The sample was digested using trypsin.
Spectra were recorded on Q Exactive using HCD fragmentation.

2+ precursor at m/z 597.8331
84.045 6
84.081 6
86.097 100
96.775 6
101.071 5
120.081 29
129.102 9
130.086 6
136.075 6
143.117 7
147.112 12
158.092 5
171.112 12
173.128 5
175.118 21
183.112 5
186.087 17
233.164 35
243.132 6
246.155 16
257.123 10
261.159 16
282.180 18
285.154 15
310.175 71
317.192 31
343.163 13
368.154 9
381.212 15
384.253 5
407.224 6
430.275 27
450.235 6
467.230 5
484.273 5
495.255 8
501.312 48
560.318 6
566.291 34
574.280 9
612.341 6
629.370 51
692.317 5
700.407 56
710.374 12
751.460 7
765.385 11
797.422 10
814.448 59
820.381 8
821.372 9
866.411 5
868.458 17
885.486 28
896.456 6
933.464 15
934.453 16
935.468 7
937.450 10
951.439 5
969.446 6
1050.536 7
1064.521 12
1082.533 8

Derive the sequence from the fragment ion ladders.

With a charge of 2+, the precursor at m/z 597.8331 amounts to 1193.652 Da as a neutral molecule.

y ladder, starting at 19.018 for water plus a proton, read from the C-terminus:
y1 175.118: +156.100 = R
y2 246.155: +71.037 = A
y3 317.192: +71.037 = A
y4 430.275: +113.083 = L/I
y5 501.312: +71.037 = A
y6 629.370: +128.058 = Q
y7 700.407: +71.037 = A
y8 814.448: +114.041 = N
y9 885.486: +71.038 = A
Last y ion to MH+: 309.17 = residues left unassigned

Reading from the N-terminal end, the b series starts at a proton (1.007):
b 310.175: +309.168 = residues left unassigned
b 381.212: +71.037 = A
b 495.255: +114.043 = N
b 566.291: +71.036 = A
b 765.385: +199.094 = a gap that may be A + Q (this step gives no order)

Combined: [309.168]ANAQALAAR. These steps give only the mass of each gap. L is written for L/I.

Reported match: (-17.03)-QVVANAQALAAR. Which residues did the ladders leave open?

309.168 = (-17.03)-QVV (calculated 309.169)
Calculated mass 1193.652 Da; observed 1193.652 Da.

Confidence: secure
Ions assigned:
| m/z | ion |
|---|---|
| 84.05 | a1 |
| 86.10 | imm L/I |
| 101.07 | imm Q |
| 143.12 | internal VA-CO |
| 158.09 | y1-NH3 |
| 171.11 | internal VA |
| 175.12 | y1 |
| 183.11 | a2 |
| 186.09 | internal AN |
| 246.16 | y2 |
| 257.12 | internal ANA |
| 282.18 | a3 |
| 285.15 | internal VAN |
| 310.18 | b3 |
| 317.19 | y3 |
| 381.21 | b4 |
| 430.28 | y4 |
| 495.26 | b5 |
| 501.31 | y5 |
| 566.29 | b6 |
| 612.34 | y6-NH3 |
| 629.37 | y6 |
| 700.41 | y7 |
| 765.39 | b8 |
| 797.42 | y8-NH3 |
| 814.45 | y8 |
| 868.46 | y9-NH3 |
| 885.49 | y9 |